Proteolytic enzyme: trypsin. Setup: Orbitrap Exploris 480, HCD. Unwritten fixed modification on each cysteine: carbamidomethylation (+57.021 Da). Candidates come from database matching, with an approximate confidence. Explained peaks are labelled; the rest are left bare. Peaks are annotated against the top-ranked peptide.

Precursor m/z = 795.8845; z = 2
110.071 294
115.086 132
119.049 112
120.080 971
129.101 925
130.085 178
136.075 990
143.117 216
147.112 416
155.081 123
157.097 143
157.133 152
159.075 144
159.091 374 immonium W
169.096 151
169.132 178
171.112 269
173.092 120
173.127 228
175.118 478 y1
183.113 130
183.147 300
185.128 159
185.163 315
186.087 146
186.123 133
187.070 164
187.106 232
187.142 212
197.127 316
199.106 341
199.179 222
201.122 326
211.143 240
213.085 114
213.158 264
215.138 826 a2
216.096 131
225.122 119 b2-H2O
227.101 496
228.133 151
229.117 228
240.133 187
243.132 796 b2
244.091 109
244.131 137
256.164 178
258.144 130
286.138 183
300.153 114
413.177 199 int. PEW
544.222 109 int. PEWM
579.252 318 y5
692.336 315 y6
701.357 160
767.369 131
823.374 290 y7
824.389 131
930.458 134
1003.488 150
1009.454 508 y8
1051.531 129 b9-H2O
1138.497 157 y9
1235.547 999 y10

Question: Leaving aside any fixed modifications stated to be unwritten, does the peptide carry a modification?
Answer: Negative.

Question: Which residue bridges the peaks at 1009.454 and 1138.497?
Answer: Between the peaks lies a gap of 129.043, matching glutamate (E), for which the residue mass is 129.043.

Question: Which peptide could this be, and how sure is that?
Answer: ELLPEWMIGMTDR, probability 0.99